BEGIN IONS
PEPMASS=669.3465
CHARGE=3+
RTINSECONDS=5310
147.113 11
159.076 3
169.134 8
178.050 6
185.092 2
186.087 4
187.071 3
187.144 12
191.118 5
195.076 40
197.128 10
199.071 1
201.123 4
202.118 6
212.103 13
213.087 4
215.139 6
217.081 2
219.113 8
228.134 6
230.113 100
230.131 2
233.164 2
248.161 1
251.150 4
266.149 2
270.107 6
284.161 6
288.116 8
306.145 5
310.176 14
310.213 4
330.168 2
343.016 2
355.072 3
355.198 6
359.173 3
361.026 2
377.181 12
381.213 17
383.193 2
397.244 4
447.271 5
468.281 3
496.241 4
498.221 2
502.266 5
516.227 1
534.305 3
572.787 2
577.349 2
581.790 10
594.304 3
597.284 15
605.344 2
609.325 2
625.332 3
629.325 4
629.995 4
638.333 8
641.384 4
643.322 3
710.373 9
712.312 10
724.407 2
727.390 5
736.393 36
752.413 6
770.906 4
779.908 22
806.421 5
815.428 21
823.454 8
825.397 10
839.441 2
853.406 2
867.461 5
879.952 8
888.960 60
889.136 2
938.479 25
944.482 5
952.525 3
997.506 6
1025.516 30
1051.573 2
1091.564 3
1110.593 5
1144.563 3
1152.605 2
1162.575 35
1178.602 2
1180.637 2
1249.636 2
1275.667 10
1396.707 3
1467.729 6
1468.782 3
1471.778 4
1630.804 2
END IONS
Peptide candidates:
#1 TQFASPVLHSLLDTDAYK (confidence 99%)
Modified residues: none; Molecular formula: C91H140N22O29; Precursor mass error: +1.0 ppm; Share of listed intensity explained: 75%; Bond coverage: 15 of 17; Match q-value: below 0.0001; Source protein: Nicotinate phosphoribosyltransferase (pncB, Q8XDE8); Protein positions: 2-19; Neutral mass: 2005.018 Da; Residues whose order the peaks leave open: T1-Q2, P6-V7
Assignments:
230.113: b2
888.960: y16^2+
736.393: y13^2+
1162.575: y10
1025.516: y9
938.479: y8
779.908: y14^2+
815.428: y15^2+
381.213: y3
597.284: y5
310.176: y2
212.103: b2-H2O
377.181: b3
147.113: y1
825.397: y7
197.128: internal-PV
1275.667: y11
581.790: y10^2+
712.312: y6
638.333: y11^2+
879.952: y16-H2O^2+
169.134: internal-PV-CO
219.113: internal-FA
284.161: internal-SPV
202.118: a2
355.198: internal-ASPV
806.421: y15-H2O^2+
447.271: internal-PVLH
191.118: internal-FA-CO
306.145: internal-FAS
727.390: y13-H2O^2+
944.482: y17-NH3^2+
310.213: internal-PVL
770.906: y14-H2O^2+
251.150: internal-LH
1471.778: y13
213.087: b2-NH3
496.241: y4
629.325: y11-H2O^2+
201.123: internal-SL
397.244: internal-SPVL
187.071: internal-DA
534.305: internal-PVLHS
1144.563: y10-H2O
359.173: b3-H2O
159.076: internal-AS
185.092: internal-SP
266.149: internal-SPV-H2O
330.168: internal-LDT
217.081: internal-DT
572.787: y10-H2O^2+
199.071: internal-DT-H2O

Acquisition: Source species: Escherichia coli. Sample conditions: strain: K-12; material: cell pellet; medium: M9 minimal medium with glucose. Protein digestion was performed with trypsin. Instrument: Q Exactive Plus (fragmentation by HCD).